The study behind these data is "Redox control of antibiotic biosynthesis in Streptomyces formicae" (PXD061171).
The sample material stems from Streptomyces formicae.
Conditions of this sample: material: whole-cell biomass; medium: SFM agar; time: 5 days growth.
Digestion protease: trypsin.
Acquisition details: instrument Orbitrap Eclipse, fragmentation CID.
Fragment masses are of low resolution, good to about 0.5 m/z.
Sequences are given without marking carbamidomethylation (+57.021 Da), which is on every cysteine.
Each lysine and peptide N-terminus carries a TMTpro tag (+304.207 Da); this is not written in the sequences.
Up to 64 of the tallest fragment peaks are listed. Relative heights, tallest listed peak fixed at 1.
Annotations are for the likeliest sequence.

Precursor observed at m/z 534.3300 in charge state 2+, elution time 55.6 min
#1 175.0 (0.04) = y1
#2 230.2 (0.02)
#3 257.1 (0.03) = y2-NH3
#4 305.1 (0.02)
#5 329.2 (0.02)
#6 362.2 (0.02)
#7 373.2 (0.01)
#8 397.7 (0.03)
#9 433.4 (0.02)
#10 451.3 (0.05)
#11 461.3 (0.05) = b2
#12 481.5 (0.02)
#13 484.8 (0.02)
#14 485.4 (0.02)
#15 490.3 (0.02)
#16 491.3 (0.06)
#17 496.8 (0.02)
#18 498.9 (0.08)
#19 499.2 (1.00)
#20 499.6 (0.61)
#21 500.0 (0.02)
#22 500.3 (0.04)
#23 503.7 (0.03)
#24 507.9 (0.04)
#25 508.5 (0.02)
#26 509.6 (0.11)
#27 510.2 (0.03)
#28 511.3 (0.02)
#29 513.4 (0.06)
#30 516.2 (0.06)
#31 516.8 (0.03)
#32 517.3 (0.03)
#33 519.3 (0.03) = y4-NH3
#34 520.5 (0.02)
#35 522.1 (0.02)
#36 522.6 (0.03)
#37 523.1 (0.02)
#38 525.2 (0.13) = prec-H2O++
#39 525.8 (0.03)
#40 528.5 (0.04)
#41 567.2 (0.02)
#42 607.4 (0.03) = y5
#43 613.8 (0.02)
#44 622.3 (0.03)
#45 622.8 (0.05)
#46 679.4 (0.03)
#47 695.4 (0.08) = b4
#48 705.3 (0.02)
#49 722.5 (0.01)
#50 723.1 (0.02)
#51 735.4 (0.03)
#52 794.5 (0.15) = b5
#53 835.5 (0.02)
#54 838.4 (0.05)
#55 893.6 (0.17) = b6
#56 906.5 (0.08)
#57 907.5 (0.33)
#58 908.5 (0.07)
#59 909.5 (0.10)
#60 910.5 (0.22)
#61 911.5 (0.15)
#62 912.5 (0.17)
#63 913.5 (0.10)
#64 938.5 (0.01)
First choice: GVAYVVR (prob. 90%)
PTMs: only the fixed ones
Cleavages seen: 4 of 6
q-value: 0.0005
Organism: Streptomyces formicae
Observed mass: 1066.645 Da